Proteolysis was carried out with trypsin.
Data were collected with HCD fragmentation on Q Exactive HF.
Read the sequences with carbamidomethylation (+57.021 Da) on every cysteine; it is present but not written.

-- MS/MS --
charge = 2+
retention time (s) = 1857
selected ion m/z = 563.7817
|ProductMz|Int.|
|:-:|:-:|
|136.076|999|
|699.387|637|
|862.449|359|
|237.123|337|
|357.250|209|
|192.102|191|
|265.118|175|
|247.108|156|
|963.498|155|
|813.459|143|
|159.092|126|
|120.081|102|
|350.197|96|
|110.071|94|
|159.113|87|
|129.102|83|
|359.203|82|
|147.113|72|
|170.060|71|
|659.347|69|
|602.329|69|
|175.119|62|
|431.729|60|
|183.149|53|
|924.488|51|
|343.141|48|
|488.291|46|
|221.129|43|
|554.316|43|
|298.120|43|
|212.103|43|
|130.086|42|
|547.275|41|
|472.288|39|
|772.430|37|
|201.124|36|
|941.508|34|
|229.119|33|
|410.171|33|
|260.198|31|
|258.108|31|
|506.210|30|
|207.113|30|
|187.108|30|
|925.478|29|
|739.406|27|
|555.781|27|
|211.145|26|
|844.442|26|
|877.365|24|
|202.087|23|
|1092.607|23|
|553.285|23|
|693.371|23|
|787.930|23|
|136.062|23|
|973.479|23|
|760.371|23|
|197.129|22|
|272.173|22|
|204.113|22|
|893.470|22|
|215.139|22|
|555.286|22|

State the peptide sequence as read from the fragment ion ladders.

Precursor (2+) at m/z 563.7817: neutral mass 1125.549 Da.

From the C-terminus, the y series, with water plus one proton (19.018) as its origin:
y1 147.113: +128.095 = K
y2 260.198: +113.085 = L/I
y3 357.250: +97.052 = P
y4 488.291: +131.041 = M
y5 602.329: +114.038 = N
y6 699.387: +97.058 = P
y7 862.449: +163.062 = Y
y8 963.498: +101.049 = T
Going from the last y ion to the whole peptide (MH+): 163.06 = Y

The peptide that matches is YTYPNMPLK, with a calculated mass of 1125.553 Da. The mass differences alone cannot distinguish L from I.

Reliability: near certain, 99%
Identified fragments: 147.113 y1 +K | 260.198 y2 +L | 357.250 y3 +P | 488.291 y4 +M | 602.329 y5 +N | 699.387 y6 +P | 350.197 y6++ | 862.449 y7 +Y | 431.729 y7++ | 963.498 y8 +T | 265.118 b2 +YT | 129.102 y1-H2O | 130.086 y1-NH3 | 247.108 b2-H2O | 410.171 b3-H2O | 237.123 a2 | 183.149 internal-PL-CO | 211.145 internal-PL | 212.103 internal-PN | 343.141 internal-PNM | 506.210 internal-YPNM | 136.076 imm(Y)